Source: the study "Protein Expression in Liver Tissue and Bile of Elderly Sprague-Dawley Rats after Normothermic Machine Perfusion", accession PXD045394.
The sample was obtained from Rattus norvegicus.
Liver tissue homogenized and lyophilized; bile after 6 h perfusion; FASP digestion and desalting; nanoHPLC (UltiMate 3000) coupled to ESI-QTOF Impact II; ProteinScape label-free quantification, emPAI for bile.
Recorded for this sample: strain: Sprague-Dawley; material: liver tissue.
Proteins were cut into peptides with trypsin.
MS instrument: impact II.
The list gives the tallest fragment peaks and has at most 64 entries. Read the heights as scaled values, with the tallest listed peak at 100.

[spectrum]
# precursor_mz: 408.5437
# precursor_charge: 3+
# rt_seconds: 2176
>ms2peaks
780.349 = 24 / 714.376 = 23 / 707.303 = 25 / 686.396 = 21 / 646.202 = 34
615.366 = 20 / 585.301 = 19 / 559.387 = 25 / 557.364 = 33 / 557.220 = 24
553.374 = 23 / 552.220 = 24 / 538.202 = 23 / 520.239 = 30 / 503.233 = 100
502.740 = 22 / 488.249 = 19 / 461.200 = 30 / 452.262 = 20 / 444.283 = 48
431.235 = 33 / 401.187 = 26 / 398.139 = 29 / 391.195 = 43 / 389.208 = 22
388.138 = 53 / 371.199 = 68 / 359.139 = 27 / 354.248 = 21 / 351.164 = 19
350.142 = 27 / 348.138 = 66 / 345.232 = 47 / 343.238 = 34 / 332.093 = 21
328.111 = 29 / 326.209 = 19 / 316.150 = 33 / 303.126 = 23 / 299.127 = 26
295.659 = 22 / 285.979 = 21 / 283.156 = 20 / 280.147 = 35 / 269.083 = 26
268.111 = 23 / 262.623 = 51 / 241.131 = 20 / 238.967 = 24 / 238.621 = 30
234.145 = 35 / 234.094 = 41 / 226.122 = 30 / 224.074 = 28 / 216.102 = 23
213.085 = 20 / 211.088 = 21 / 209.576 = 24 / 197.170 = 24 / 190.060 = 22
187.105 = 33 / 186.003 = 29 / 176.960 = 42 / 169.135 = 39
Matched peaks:
mz,ion
343.238,y3
444.283,y4
557.364,y5
552.220,b4
780.349,b6
326.209,y3-NH3
234.094,b2-H2O
348.138,b3-H2O
268.111,b4-NH3^2
Top candidate: HNNWDLTPVK 0.90
Theoretical neutral mass: 1222.6095 Da
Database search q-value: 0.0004
Organism: Rattus norvegicus
Observed mass: 1222.609 Da
Order not shown by the fragments: H1-W4, P8-K10